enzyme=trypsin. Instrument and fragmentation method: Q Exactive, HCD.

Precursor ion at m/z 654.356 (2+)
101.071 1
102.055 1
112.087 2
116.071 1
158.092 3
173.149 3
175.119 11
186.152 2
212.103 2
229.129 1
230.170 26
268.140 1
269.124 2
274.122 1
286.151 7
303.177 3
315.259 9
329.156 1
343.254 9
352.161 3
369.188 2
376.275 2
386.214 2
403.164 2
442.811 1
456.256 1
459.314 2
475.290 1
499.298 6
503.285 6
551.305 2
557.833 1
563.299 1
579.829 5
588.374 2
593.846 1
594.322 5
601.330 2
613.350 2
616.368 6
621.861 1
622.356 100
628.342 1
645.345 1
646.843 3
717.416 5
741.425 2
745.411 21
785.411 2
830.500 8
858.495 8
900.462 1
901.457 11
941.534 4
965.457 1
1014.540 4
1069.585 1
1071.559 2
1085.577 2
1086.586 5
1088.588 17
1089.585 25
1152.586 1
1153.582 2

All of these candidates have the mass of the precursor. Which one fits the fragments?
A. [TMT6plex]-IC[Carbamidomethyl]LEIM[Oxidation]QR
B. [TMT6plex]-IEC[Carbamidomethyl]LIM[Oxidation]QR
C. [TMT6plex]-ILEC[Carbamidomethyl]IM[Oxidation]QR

The peptide is [TMT6plex]-IC[Carbamidomethyl]LEIM[Oxidation]QR (A). Ion matches (b and y): 9 for A, 7 for B and 7 for C.

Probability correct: 99%
Fragment annotation:
m/z 622.356: parent-CH4SO²⁺
m/z 230.170: intact tag
m/z 745.411: b4
m/z 175.119: y1
m/z 901.457: y7-CH4SO
m/z 343.254: b1
m/z 315.259: a1
m/z 830.500: a5
m/z 858.495: b5
m/z 286.151: y2-NH3
m/z 616.368: b3
m/z 503.285: b2
m/z 499.298: y4-CH4SO
m/z 717.416: a4
m/z 941.534: b6-CH4SO
m/z 303.177: y2
m/z 158.092: y1-NH3
m/z 112.087: Imm-R-NH3
m/z 403.164: int C[Carbamidomethyl]LE
m/z 741.425: y6-CH4SO
m/z 386.214: y3-CH4SO
m/z 588.374: a3
m/z 101.071: Imm-Q
m/z 563.299: y4
m/z 475.290: a2
m/z 628.342: y5-CH4SO
m/z 102.055: Imm-E
m/z 1069.585: b7-CH4SO
m/z 645.345: parent-H2O²⁺
m/z 965.457: y7